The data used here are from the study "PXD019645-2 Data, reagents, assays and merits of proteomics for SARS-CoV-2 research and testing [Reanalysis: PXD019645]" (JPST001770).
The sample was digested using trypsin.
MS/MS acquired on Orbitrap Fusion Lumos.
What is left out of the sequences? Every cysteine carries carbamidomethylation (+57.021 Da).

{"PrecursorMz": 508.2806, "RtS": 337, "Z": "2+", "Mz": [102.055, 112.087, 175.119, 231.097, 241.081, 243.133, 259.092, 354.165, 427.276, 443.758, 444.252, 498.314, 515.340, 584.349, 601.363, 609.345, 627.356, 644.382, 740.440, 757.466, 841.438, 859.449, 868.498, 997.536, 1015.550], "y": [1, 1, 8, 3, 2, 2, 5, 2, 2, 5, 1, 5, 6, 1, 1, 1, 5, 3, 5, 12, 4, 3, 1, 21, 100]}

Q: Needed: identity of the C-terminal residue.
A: R, that is, arginine.

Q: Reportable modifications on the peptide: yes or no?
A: No, there is none to report.

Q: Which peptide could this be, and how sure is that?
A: EELEALRR, probability 0.99

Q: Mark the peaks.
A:
y1: 175.119
y4: 515.340
y5: 644.382
y6: 757.466
y7 2+: 443.758
b2: 259.092
b7: 841.438
y3-NH3: 427.276
y4-NH3: 498.314
y5-NH3: 627.356
y6-NH3: 740.440
y7-H2O: 868.498
b2-H2O: 241.081
b3-H2O: 354.165
a1: 102.055
a2: 231.097
p: 1015.550
R-NH3 immonium: 112.087

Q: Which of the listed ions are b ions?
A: b2 and b7.

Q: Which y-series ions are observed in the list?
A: y1, y4, y5, y6 and y7.

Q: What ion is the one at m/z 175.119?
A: That peak, m/z 175.119, is y1: the last residue (R), charge 1+.

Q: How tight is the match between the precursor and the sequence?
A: Calculated m/z: 508.2802; error: +0.8 ppm.